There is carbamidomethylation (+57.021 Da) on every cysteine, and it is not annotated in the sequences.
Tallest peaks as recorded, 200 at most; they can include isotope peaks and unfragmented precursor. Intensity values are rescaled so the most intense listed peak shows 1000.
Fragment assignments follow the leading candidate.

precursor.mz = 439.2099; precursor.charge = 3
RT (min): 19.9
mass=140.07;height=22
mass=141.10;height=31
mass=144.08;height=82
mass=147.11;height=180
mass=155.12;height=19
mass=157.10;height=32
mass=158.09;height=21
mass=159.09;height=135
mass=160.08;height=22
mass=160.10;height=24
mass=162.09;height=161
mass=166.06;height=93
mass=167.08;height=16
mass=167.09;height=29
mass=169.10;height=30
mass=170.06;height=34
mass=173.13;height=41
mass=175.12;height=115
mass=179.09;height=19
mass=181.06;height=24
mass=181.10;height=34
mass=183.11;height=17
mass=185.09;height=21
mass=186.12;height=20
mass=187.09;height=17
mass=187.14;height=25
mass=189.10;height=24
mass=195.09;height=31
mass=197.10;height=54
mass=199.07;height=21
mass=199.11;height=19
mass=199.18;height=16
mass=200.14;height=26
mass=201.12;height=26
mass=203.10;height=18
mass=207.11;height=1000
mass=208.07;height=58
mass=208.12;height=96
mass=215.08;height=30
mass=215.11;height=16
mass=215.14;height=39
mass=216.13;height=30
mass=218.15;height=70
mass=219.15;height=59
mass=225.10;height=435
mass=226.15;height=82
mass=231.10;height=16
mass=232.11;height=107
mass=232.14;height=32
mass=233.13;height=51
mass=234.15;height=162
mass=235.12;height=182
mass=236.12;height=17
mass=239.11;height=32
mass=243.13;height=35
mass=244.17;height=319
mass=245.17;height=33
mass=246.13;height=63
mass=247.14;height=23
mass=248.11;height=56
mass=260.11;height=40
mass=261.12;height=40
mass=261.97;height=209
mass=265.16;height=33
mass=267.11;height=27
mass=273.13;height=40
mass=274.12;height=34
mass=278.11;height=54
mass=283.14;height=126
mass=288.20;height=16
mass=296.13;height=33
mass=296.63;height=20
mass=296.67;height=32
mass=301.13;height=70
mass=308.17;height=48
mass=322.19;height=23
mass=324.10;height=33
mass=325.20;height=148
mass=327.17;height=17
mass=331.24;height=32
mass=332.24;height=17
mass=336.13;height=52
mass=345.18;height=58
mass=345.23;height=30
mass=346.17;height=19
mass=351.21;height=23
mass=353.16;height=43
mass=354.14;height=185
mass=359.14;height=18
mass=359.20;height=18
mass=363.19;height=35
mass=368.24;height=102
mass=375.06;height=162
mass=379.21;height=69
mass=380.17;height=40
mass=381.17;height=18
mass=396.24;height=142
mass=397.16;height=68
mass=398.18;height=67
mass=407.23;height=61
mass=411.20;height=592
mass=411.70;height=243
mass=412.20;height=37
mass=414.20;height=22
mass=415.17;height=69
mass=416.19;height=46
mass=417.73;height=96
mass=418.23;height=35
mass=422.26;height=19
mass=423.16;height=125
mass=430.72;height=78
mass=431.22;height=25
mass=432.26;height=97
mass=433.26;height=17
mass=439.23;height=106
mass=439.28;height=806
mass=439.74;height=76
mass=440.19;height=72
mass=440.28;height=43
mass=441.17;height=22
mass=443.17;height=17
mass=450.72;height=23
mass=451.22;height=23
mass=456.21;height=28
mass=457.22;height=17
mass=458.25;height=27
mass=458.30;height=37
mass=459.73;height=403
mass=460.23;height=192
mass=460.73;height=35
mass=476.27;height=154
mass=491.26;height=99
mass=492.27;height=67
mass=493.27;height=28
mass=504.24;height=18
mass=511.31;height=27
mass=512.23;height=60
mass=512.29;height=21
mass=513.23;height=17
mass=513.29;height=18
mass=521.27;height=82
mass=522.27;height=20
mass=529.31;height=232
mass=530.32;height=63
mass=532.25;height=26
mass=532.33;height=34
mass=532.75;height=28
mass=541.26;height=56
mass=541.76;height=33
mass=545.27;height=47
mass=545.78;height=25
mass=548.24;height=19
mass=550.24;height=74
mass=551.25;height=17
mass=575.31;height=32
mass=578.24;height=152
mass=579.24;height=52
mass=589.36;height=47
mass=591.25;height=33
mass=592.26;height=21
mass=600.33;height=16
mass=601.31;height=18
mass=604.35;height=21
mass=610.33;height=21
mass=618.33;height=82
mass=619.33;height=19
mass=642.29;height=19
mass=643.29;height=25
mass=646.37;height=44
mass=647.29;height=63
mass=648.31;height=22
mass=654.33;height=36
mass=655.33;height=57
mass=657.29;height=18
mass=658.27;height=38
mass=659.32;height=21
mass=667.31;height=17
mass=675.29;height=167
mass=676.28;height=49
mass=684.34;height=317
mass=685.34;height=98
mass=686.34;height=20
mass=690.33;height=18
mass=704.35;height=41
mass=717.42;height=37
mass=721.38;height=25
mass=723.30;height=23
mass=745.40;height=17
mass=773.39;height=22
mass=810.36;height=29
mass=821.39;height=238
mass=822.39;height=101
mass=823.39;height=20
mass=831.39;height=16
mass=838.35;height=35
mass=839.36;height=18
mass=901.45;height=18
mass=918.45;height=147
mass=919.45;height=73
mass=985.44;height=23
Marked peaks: 207.11 a2; 411.20 y6^2+; 459.73 y7^2+; 244.17 y2; 684.34 y5; 411.70 y6^2+ isotope; 821.39 y6; 460.23 y7^2+ isotope; 147.11 y1; 675.29 internal PHYNY; 578.24 internal HYNY; 918.45 y7; 822.39 y6 isotope; 685.34 y5 isotope; 208.12 a2 isotope; 226.15 y2-H2O; 521.27 y4; 919.45 y7 isotope; 415.17 internal HYN; 398.18 internal YPH; 407.23 y3; 512.23 internal PHYN; 541.26 y8^2+; 579.24 internal HYNY isotope; 412.20 y6^2+ 2nd isotope; 460.73 y7^2+ 2nd isotope; 245.17 y2 isotope; 541.76 y8^2+ isotope; 532.75 y8-NH3^2+; 441.17 internal YNY; 823.39 y6 2nd isotope; 522.27 y4 isotope; 686.34 y5 2nd isotope; 504.24 y4-NH3; 513.23 internal PHYN isotope; 667.31 y5-NH3
Assignment: SFYPHYNYPK, probability 99%
Molecular formula: C65H82N14O16
Calculated monoisotopic mass: 1314.6033 Da
Share of listed intensity explained: 37%
Bonds covered: 8 of 9
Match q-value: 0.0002
Source protein: NAD(P)-binding Rossmann-fold superfamily protein (CRL1, O22809)
Taxon: Arabidopsis thaliana
Precursor neutral mass: 1314.608 Da
Residues the ladder does not order: S1-F2

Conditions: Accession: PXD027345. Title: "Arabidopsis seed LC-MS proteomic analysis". Sample origin: Arabidopsis thaliana. Conditions of this sample: strain: Columbia-0; material: germinating seeds; genotype: wild type; extract: total protein, chloroform/methanol precipitation, tryptic digest. Proteins were digested with trypsin. The instrument was Q Exactive HF, and the fragmentation method was HCD.